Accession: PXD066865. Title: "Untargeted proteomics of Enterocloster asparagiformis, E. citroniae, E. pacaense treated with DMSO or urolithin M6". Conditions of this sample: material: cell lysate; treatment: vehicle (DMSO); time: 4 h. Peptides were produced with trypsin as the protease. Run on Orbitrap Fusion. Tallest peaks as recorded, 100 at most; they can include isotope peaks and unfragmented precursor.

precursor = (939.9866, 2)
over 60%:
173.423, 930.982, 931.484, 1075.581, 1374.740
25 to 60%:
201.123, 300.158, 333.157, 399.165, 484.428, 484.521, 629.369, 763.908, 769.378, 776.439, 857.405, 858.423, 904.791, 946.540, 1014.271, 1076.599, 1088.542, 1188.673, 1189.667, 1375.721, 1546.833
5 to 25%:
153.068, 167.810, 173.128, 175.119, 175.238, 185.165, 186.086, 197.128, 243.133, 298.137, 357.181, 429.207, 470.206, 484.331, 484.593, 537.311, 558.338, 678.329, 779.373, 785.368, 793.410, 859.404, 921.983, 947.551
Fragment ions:
175.119: y1
558.338: y5
629.369: y6
776.439: y7
946.540: y9
1075.581: y10
1188.673: y11
1374.740: y13
1546.833: y15
186.086: b2
333.157: b3
930.982: parent-18^2
300.158: GEI internal
931.484: parent-18^2 isotope
947.551: y9 isotope
1189.667: y11 isotope
Peptide: QGFTAGEIEAVFAGNVLR [0.99]
Modifications: none; Monoisotopic mass: 1877.9636 Da; Matched intensity: 43%; Bonds covered: 10 of 17; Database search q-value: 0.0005; Species: [Clostridium] asparagiforme; Neutral mass: 1877.959 Da; Order taken from the database: Q1-G2, T4-A5, G6-E7, A10-V11, G14-L17